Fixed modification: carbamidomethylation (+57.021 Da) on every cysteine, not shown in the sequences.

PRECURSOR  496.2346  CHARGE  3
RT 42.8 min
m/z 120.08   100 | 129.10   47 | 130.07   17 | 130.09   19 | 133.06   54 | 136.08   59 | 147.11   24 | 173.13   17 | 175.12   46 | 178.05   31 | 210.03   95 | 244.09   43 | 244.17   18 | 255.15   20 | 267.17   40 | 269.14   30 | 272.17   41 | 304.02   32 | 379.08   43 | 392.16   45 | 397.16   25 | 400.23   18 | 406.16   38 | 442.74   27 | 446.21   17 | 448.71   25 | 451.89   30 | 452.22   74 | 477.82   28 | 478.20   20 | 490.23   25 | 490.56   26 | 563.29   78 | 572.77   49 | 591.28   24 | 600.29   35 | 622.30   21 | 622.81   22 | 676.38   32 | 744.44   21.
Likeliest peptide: DQVTISEIYQPR and a calcium ion in place of two protons (+37.947 Da), position not fixed by the fragments
Confidence: 90%
Protein: NACHT, LRR and PYD domains-containing protein 4 (NLRP4, Q96MN2)
Protein positions: 289-300
Fragment ions: {"136.08": "Y immonium", "175.12": "y(1)", "244.09": "b(2)", "255.15": "y(2)-NH3", "272.17": "y(2)", "400.23": "y(3)", "490.23": "parent-H2O 3+", "490.56": "parent-NH3 3+", "563.29": "y(4)", "572.77": "y(9) 2+", "622.30": "y(10) 2+", "622.81": "y(10) 2+ isotope", "676.38": "y(5)"}

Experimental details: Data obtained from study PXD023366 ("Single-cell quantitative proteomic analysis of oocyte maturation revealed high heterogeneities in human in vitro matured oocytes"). Organism(s): Homo sapiens. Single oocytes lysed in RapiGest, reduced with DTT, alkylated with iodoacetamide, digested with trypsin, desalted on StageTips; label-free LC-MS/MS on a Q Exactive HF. Conditions of this sample: material: oocyte (single cell); time: metaphase II; treatment: in vitro maturation. Enzymatic digestion was performed using trypsin. For these measurements the instrument was Q Exactive HF and fragmentation was done by HCD.